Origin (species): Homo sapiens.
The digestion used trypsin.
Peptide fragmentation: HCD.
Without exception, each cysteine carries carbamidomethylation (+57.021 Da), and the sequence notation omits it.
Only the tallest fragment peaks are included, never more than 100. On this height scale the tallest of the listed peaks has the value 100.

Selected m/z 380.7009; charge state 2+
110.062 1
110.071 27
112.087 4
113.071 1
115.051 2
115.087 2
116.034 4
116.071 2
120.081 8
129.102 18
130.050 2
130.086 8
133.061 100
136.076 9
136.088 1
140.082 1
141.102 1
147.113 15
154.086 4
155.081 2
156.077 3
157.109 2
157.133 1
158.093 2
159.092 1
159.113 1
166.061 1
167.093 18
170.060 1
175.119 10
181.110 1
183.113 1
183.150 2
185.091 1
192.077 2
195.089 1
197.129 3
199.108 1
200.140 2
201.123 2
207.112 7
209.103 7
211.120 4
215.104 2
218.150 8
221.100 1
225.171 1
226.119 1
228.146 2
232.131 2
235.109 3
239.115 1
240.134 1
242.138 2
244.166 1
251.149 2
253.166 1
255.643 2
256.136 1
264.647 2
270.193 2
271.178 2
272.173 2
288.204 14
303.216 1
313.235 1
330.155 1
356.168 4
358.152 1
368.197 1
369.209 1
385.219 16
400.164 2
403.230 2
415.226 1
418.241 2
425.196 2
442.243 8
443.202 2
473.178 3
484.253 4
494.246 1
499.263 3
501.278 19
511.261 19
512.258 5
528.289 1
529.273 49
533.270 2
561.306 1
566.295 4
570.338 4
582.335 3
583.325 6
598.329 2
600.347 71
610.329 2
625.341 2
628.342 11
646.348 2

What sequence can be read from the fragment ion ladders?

Neutral precursor mass: 759.387 Da, from m/z 380.7009 at charge 2+.

With a proton (1.007) as the starting point, the b ladder from the N-terminus reads:
b2 270.193: +269.186 = a mass that would fit L/I + R
b3 385.219: +115.026 = D
b4 442.243: +57.024 = G
b5 529.273: +87.030 = S
b6 628.342: +99.069 = V
From the last b ion to the whole peptide (MH+ - H2O): 114.04 = N

Together the steps give <269.186>DGSVN, with each open stretch written as its mass.

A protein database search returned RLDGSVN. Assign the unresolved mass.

269.186 Da is RL, whose residues add up to 269.185.
Total: 759.388 Da calculated, 759.387 Da from the precursor.

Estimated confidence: fairly confident
Fragment ions:
| m/z | ion |
|---|---|
| 112.09 | imm(R-NH3) |
| 115.05 | y1-H2O |
| 116.03 | y1-NH3 |
| 133.06 | y1 |
| 215.10 | y2-NH3 |
| 232.13 | y2 |
| 253.17 | b2-NH3 |
| 256.14 | b5-H2O^2+ |
| 270.19 | b2 |
| 368.20 | b3-NH3 |
| 385.22 | b3 |
| 442.24 | b4 |
| 501.28 | a5 |
| 511.26 | b5-H2O |
| 529.27 | b5 |
| 600.35 | a6 |
| 610.33 | b6-H2O |
| 628.34 | b6 |